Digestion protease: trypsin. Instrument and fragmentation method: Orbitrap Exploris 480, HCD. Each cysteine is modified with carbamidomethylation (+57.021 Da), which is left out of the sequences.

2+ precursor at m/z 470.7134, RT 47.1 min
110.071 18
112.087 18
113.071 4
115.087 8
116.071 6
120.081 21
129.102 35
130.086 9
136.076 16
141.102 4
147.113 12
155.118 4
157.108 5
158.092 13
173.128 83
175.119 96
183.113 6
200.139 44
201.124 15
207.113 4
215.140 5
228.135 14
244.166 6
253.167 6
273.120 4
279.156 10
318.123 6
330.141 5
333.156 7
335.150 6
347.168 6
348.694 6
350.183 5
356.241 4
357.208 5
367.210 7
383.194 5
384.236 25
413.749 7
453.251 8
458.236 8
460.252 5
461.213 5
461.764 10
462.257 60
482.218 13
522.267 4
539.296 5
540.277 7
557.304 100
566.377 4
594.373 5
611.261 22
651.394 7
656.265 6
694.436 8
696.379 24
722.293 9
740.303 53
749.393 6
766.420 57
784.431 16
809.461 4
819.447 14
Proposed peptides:
- SLEEFCR, firm
Precursor error: +0.2 ppm
Share of listed intensity explained: 36%
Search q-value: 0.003
Observed mass: 939.412 Da
Stretches of unproven order: S1-L2
Peak identities:
imm(R-NH3): 112.087
imm(F): 120.081
y1-H2O: 157.108
y1-NH3: 158.092
a2: 173.128
y1: 175.119
b2-H2O: 183.113
b2: 201.124
y2-NH3: 318.123
y2: 335.150
y3: 482.218
y4: 611.261
y5-H2O: 722.293
y5: 740.303
Another precursor seems to contribute: NLRPLGDR (2+), giving b2 228.135, y3 347.168, b3 384.236, y4 460.252, y5 557.304, b5 594.373, b6 651.394, b7 766.420